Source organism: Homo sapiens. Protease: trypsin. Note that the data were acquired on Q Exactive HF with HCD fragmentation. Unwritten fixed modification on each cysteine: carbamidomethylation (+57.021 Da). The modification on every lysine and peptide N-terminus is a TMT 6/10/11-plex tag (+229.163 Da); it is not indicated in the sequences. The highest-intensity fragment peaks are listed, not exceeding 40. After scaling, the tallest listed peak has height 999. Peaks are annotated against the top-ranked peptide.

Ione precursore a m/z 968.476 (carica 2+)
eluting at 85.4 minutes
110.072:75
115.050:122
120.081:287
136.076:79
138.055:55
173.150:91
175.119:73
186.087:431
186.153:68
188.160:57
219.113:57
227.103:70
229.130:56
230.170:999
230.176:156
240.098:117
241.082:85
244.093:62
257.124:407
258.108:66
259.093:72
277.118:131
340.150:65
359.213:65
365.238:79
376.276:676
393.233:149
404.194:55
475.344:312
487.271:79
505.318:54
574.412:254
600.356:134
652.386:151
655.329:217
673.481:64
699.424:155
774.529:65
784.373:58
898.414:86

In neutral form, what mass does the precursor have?
First m/z − 1.00728, then × 2: 1934.937 Da.

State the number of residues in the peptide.
It has 12 residues.

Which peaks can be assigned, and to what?
376.276 [y1]; 505.318 [y2]; 652.386 [y3]; 393.233 [b1]; 655.329 [b3]; 784.373 [b4]; 898.414 [b5]; 365.238 [a1]; 257.124 [int. NAA]; 120.081 [F immonium]; 136.076 [Y immonium]; 230.170 [tag ion]

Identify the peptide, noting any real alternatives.
YFDENAAEDFEK
Assignment confidence: 99%

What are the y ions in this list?
y1, y2 and y3.